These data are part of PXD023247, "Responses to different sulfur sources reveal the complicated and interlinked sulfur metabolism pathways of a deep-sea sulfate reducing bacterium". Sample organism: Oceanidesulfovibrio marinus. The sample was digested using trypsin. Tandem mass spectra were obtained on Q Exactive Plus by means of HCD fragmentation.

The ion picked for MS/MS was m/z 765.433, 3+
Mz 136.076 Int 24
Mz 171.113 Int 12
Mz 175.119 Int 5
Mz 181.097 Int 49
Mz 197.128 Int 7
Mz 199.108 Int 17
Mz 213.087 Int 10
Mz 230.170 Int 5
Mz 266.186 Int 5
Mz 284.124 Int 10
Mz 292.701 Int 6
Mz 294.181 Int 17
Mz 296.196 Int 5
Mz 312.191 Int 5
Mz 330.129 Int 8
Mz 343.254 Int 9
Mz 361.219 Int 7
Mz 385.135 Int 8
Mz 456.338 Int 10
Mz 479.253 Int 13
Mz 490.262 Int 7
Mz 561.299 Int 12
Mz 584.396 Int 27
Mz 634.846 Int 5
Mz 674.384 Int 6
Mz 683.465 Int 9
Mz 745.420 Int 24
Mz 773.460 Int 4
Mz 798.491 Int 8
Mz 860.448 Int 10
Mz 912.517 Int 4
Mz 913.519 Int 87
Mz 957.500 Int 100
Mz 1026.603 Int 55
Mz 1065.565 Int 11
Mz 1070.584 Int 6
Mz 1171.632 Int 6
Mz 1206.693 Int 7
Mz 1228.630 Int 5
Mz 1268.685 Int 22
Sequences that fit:
1. [TMT6plex]-ILQVDDLPTLPDALAEVSR: 0.99
PTMs: a TMT 6/10/11-plex tag on the N-terminus | Chemical formula: C99[13C]4H173N24[15N]O33 | Source protein: HDOD domain-containing protein (DQK91_12925, A0A6P1ZIU6) | Protein's organism: Oceanidesulfovibrio marinus | Measured neutral mass: 2293.277 Da | Stretches of unproven order: V17-S18
Marked peaks:
PT-28 internal: 171.113
y1: 175.119
PT-18 internal: 181.097
PT internal: 199.108
PD internal: 213.087
tag ion: 230.170
PDA internal: 284.124
LPT-18 internal: 294.181
LPT internal: 312.191
VDD internal: 330.129
b1: 343.254
y3: 361.219
b2: 456.338
y9(2+): 479.253
y4: 490.262
y5: 561.299
b3: 584.396
y12(2+): 634.846
y6: 674.384
b4: 683.465
y7: 745.420
b5: 798.491
y8: 860.448
b6: 913.519
y9: 957.500
b7: 1026.603
y10: 1070.584
y11: 1171.632
b9-18: 1206.693
y12: 1268.685